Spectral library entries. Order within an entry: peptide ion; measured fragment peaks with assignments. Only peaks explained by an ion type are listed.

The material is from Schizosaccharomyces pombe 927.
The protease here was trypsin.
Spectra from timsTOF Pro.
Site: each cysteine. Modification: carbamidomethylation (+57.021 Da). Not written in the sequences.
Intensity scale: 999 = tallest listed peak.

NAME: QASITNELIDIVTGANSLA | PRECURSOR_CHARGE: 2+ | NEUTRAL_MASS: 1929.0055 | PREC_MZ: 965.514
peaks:
• 315.17;253 [int. NSL]
• 344.15;306 [int. TGAN]
• 400.22;172 [b4]
• 458.22;324 [y5-NH3]
• 475.25;157 [y5]
• 501.26;160 [b5]
• 532.28;437 [y6]
• 633.31;999 [y7]
• 727.33;762 [b7-NH3]
• 732.38;371 [y8]
• 744.36;234 [b7]
• 840.42;829 [b8-NH3]
• 857.44;335 [b8]
• 952.50;237 [b9-H2O]
• 960.50;344 [y10]
• 970.52;430 [b9]
• 1067.54;155 [b10-H2O]
• 1085.56;563 [b10]
• 1198.64;268 [b11]
• 1297.70;655 [b12]
• 1438.75;916 [b14-NH3]
• 1709.87;656 [b17-H2O]
• 1727.88;425 [b17]
Estimated confidence: firm

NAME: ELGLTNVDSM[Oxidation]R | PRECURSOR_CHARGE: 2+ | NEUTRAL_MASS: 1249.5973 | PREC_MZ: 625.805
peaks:
• 215.14;85 [a2]
• 300.15;215 [b3]
• 345.19;233 [y3-CH4SO]
• 409.18;202 [y3]
• 460.21;138 [y4-CH4SO]
• 496.27;77 [b5-H2O]
• 524.21;211 [y4]
• 673.33;630 [y6-CH4SO]
• 737.33;648 [y6]
• 838.37;999 [y7]
• 887.45;107 [y8-CH4SO]
• 944.48;150 [y9-CH4SO]
• 990.47;85 [y9-H2O]
• 1008.48;173 [y9]
Estimated confidence: firm

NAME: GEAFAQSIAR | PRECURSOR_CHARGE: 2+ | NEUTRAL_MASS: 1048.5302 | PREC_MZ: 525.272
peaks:
• 446.27;225 [y4]
• 557.31;84 [y5-NH3]
• 574.33;635 [y5]
• 628.34;97 [y6-NH3]
• 645.37;999 [y6]
• 792.44;613 [y7]
• 863.47;350 [y8]
Estimated confidence: firm